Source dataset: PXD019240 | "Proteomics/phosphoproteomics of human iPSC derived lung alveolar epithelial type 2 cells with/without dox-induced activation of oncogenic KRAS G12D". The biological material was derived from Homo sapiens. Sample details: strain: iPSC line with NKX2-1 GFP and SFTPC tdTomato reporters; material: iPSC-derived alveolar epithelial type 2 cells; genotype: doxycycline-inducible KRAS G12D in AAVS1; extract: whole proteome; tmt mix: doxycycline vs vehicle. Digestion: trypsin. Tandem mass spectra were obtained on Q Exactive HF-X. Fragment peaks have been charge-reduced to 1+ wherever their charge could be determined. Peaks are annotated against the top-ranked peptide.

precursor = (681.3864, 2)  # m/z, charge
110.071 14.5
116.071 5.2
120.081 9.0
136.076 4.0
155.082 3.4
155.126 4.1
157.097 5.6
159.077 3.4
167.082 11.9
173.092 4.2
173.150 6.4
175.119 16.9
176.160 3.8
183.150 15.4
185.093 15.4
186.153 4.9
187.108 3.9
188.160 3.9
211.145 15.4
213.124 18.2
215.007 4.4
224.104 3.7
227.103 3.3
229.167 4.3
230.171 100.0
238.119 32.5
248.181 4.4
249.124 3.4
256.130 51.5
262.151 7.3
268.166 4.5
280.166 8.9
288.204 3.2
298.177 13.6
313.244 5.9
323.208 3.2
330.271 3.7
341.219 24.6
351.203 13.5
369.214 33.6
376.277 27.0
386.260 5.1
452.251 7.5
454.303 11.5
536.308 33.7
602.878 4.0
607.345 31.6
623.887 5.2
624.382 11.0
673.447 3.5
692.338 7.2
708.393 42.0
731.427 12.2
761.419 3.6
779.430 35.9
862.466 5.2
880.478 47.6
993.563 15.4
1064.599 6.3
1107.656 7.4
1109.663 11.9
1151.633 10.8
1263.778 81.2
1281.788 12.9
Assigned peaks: 183.150 -> a2; 211.145 -> b2; 230.171 -> cleaved tag; 238.119 -> internal PSA-H2O; 256.130 -> internal PSA; 280.166 -> b3-H2O; 298.177 -> b3; 341.219 -> a4; 351.203 -> b4-H2O; 369.214 -> b4; 376.277 -> y1; 536.308 -> y2; 607.345 -> y3; 708.393 -> y4; 761.419 -> y5-H2O; 779.430 -> y5; 862.466 -> y6-H2O; 880.478 -> y6; 993.563 -> y7; 1064.599 -> y8; 1151.633 -> y9
Matches:
1. LPSALTATAC(+57.02)K(+229.16)	0.99
Modifications: carbamidomethylation on C10 and a TMT 6/10/11-plex tag on K11; Chemical formula: C56[13C]4H105N14[15N]O18S; Monoisotopic mass: 1360.7587 Da; Precursor error: -0.4 ppm; Matched intensity: 61%; Neutral mass: 1360.758 Da; Order not fixed by the main ion series: L1-P2